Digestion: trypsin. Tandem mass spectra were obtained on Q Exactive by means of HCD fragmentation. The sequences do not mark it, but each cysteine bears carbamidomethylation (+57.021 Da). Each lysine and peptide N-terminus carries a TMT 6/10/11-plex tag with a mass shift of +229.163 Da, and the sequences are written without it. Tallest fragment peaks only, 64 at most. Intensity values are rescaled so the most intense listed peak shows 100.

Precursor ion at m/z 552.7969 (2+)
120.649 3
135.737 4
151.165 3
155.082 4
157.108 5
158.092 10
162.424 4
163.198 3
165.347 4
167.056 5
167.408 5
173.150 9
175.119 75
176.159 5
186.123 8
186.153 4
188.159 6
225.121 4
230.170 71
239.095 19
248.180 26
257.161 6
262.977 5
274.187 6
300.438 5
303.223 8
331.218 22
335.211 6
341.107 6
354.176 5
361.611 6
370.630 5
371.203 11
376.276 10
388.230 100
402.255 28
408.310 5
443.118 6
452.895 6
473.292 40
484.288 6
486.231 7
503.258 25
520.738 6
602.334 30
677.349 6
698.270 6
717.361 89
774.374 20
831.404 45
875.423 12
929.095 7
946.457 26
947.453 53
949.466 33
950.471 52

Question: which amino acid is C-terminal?
Residue: arginine (R).

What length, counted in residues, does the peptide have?
Length: 8 residues.

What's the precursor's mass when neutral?
(m/z − 1.00728) × 2 = 1103.579 Da.

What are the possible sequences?
TAAEDNVR (99%)

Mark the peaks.
y1-18	157.108
y1-17	158.092
y1	175.119
cleaved tag	230.170
y2-17	257.161
y2	274.187
a1	303.223
b1	331.218
y3-17	371.203
y3	388.230
b2	402.255
b3	473.292
y4-17	486.231
y4	503.258
b4	602.334
b5	717.361
y7	774.374
b6	831.404

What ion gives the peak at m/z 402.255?
Ion: b2. m/z: 402.255. Corresponds to the first 2 residues (TA), charge 1+.

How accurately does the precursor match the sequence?
The m/z should be 552.7960 in theory, so the error is +1.7 ppm.